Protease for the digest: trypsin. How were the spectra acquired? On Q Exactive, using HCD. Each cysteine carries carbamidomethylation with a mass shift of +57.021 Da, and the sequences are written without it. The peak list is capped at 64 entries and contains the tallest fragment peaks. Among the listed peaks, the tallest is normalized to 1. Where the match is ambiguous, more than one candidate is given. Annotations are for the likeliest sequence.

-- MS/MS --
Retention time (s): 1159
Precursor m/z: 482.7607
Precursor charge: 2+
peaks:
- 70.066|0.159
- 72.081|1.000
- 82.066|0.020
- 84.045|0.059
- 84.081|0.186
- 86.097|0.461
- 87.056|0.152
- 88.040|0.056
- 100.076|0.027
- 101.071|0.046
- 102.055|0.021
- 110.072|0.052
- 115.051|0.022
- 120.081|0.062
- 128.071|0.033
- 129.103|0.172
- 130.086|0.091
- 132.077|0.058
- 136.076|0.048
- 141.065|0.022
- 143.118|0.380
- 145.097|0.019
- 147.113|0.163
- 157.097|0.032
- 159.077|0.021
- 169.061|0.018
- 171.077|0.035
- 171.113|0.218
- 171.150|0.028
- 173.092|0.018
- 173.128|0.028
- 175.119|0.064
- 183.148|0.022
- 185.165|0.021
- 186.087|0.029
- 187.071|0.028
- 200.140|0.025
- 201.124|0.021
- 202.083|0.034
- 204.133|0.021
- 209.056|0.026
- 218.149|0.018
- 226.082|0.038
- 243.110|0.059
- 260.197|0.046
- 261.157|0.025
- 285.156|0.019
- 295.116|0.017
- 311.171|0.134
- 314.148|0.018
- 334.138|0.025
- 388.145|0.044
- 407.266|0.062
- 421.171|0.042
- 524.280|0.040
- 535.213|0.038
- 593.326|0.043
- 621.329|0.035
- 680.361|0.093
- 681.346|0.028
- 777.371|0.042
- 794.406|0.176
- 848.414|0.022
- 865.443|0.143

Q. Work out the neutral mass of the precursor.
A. The expression (m/z − 1.00728) × 2 evaluates to 963.507 Da.

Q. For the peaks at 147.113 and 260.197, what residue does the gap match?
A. Here the gap is 113.084, a match for leucine or isoleucine (L/I) with its residue mass of 113.084.

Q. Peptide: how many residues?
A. 9 residues in total.

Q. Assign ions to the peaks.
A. 147.113 is y1, 260.197 is y2, 407.266 is y3, 593.326 is y5, 680.361 is y6, 794.406 is y7, 865.443 is y8, 171.113 is b2, 285.156 is b3, 129.103 is y1-18, 130.086 is y1-17, 777.371 is y7-17, 848.414 is y8-17, 143.118 is a2, 159.077 is int. GE-28, 169.061 is int. GE-18, 186.087 is int. AN, 187.071 is int. GE, 202.083 is int. NS, 334.138 is int. GEF, 388.145 is int. NSGE, 421.171 is int. SGEF, 72.081 is Imm-V, 84.045 is Imm-E-18, 84.081 is Imm-K-17, 86.097 is Imm-L/I, 87.056 is Imm-N, 102.055 is Imm-E, 120.081 is Imm-F

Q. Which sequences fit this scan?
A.
1) VANSGEFIK [near certain]

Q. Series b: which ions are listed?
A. b2 and b3.